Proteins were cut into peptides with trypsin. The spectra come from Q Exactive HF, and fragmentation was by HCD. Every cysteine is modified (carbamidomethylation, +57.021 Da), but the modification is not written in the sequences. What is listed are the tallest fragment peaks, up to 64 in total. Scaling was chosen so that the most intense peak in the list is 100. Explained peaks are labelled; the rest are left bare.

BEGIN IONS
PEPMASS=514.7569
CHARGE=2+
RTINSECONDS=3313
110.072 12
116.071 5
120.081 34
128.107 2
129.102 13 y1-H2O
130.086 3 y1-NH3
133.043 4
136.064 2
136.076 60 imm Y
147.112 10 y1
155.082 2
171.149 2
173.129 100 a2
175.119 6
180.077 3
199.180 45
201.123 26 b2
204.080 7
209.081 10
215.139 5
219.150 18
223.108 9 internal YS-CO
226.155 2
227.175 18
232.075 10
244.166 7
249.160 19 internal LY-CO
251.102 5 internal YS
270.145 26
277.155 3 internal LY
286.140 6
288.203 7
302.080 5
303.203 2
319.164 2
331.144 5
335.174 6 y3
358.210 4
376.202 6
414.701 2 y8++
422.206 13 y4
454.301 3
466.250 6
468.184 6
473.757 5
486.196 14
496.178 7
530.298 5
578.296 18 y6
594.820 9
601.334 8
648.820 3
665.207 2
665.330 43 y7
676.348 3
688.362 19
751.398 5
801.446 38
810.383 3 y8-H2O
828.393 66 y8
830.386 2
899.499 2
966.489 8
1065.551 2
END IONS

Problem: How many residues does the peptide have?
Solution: 10 residues long.

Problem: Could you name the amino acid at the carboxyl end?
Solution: That is lysine (K).

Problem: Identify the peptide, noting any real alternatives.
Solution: SLYSGVSGMK, high, 99%

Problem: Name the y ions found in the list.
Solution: y1, y3, y4, y6, y7 and y8.